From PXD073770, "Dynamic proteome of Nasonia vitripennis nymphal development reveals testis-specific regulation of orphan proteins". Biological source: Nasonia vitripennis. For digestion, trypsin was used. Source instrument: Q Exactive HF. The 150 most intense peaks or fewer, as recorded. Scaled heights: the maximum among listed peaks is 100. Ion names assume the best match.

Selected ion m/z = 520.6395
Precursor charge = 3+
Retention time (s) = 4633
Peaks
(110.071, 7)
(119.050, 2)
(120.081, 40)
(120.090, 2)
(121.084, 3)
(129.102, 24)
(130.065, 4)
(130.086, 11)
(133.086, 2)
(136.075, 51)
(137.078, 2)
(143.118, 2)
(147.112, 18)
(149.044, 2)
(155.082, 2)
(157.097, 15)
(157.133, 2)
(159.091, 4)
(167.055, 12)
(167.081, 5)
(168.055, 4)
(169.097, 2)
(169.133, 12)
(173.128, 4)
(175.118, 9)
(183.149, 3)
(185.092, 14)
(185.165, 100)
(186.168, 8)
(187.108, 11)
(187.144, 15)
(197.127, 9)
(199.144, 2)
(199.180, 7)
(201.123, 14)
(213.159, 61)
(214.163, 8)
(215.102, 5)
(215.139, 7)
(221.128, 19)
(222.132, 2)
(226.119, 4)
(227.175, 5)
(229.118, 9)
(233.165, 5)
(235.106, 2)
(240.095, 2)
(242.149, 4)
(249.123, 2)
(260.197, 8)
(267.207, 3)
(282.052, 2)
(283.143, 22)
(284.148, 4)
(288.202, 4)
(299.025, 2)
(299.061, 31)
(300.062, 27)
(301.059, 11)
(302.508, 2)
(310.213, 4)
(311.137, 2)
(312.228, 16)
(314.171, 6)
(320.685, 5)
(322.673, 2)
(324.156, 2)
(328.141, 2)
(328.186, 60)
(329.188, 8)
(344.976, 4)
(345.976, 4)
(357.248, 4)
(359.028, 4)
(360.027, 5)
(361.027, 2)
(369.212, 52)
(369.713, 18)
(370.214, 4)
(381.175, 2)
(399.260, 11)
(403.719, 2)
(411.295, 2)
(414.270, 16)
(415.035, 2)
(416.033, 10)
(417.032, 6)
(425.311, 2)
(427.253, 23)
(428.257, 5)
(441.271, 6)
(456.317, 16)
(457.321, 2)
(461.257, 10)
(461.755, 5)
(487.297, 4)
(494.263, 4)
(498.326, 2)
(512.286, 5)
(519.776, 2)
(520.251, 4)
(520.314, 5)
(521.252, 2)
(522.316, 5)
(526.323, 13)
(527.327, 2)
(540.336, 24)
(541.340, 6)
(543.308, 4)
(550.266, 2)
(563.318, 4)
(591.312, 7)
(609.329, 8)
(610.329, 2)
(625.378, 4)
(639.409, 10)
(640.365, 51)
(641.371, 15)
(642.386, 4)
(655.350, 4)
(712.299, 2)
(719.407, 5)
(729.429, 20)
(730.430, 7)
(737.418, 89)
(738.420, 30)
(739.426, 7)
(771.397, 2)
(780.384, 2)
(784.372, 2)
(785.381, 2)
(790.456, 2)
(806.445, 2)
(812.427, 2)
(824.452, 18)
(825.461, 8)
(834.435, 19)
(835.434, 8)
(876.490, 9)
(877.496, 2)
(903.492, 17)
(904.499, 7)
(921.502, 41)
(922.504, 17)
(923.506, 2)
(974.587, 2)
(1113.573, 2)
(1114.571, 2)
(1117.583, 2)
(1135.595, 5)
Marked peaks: 129.102 y1-H2O; 130.086 y1-NH3; 147.112 y1; 155.082 internal GP; 157.097 internal PS-CO; 167.081 internal PS-H2O; 169.133 internal VP-CO; 185.092 internal PS; 185.165 a2; 186.168 a2+i; 187.108 internal DV-CO; 197.127 internal VP; 201.123 internal LD-CO; 213.159 b2; 214.163 b2+i; 215.102 internal DV; 229.118 internal LD; 260.197 y2; 312.228 b3; 320.685 y6^2; 324.156 internal PPE; 328.186 internal VLD; 329.188 internal VLD+i; 357.248 y3; 369.212 y7^2; 369.713 y7^2+i; 370.214 y7^2+2i; 381.175 internal PPEG; 403.719 y8-H2O^2; 414.270 y4; 425.311 b4; 427.253 internal VLDV; 428.257 internal VLDV+i; 441.271 internal IVLD; 461.257 y9^2; 461.755 y9^2+i; 494.263 internal PEGPL; 540.336 b5; 541.340 b5+i; 543.308 y5; 591.312 internal PPEGPL; 639.409 b6; 640.365 y6; 641.371 y6+i; 719.407 y7-H2O; 737.418 y7; 738.420 y7+i; 739.426 y7+2i; 806.445 y8-H2O; 824.452 y8; 825.461 y8+i; 903.492 y9-H2O; 904.499 y9-H2O+i; 921.502 y9; 922.504 y9+i; 923.506 y9+2i; 1117.583 y11-H2O; 1135.595 y11
Best match: VIVLDVPSPPEGPLK, probability 99%
Mods: none
Chemical formula: C73H122N16O21
Monoisotopic mass: 1558.8970 Da
Share of listed intensity explained: 62%
Bond coverage: 13 of 14
Measured neutral mass: 1558.897 Da
Residues whose order the peaks leave open: V1-I2